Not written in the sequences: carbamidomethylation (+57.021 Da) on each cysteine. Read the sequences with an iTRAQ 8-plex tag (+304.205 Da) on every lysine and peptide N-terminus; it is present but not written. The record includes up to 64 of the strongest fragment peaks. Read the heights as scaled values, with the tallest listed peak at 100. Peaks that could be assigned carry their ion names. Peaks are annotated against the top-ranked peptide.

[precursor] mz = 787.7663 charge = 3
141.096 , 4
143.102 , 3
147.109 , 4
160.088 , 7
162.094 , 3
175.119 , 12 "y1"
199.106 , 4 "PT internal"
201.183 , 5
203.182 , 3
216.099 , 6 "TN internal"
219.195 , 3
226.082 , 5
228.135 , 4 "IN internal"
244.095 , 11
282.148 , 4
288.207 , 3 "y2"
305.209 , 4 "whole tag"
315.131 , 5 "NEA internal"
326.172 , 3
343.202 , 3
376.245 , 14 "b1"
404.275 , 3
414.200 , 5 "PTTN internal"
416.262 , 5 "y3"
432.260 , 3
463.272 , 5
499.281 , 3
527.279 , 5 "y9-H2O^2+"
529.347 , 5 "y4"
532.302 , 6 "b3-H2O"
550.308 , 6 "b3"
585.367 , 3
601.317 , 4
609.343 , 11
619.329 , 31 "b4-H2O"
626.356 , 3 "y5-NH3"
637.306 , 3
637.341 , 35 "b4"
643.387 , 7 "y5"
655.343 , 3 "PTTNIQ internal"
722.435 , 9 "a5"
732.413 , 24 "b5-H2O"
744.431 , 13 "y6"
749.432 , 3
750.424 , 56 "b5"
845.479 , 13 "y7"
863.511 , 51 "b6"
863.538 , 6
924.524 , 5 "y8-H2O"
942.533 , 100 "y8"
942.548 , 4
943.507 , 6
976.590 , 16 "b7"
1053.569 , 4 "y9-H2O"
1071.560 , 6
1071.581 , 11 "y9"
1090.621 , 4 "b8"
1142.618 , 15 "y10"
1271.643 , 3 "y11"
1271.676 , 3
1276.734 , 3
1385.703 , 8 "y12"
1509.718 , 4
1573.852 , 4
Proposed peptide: ASSSILINEAEPTTNIQIR (prob. 0.99)
Modifications: only the fixed ones
Formula: C94[13C]7H173N28[15N]O35
Explained intensity: 79%
Source protein: NSFL1 cofactor p47 (Nsfl1c, Q9CZ44)
Organism: Mus musculus
Precursor neutral mass: 2360.277 Da
Order taken from the database: none

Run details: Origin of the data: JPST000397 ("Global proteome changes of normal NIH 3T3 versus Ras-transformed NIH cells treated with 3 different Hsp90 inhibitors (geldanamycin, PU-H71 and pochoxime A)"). The sample material stems from Mus musculus. Recorded for this sample: material: cultured fibroblast cells; time: 24 h treatment; medium: DMEM with 10% fetal bovine serum; mixed in run: normal NIH-3T3 and Ras-transformed NIH-3T3 cells treated with vehicle (DMSO), geldanamycin, PU-H71 or pochoxime A. The protein sample was treated with trypsin for digestion. Acquisition instrument: TripleTOF 5600.